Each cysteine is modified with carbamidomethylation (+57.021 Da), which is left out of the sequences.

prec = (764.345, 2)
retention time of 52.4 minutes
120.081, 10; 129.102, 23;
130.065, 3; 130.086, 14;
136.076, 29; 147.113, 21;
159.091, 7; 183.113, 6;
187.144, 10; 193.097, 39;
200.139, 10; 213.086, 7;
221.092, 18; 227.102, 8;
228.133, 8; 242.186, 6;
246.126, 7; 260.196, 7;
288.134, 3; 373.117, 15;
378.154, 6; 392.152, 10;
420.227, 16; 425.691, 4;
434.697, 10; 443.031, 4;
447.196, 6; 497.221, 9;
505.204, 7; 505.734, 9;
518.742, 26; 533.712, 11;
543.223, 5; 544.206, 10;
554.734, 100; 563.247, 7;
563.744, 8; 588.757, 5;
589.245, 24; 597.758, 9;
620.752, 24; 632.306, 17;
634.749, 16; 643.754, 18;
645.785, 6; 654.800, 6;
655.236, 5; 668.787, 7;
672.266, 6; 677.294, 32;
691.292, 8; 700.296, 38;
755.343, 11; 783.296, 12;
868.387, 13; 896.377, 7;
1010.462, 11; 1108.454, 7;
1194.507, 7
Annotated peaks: 147.113: y1, 260.196: y2, 420.227: y3, 632.306: y5, 1194.507: y10, 597.758: y10^2, 221.092: b2, 655.236: b6, 783.296: b7, 896.377: b8, 1108.454: b10, 129.102: y1-H2O, 130.086: y1-NH3, 242.186: y2-H2O, 588.757: y10-H2O^2, 589.245: y10-NH3^2, 645.785: y11-NH3^2, 193.097: a2, 868.387: a8, 755.343: parent-H2O^2, 373.117: internal-PDC, 136.076: immonium Y
Match: GYLGPEQLPDCLK with a calcium ion in place of two protons (+37.947 Da); the site is not settled
Est. probability: 90%
Protein: Malate dehydrogenase, mitochondrial (Mdh2, P08249)
Neutral mass: 1526.675 Da

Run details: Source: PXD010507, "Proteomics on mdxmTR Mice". The sample was obtained from Mus musculus. Sample conditions: strain: mdxmTR; material: skeletal muscle. Proteins were cut into peptides with trypsin. The experiment used Q Exactive as its mass spectrometer.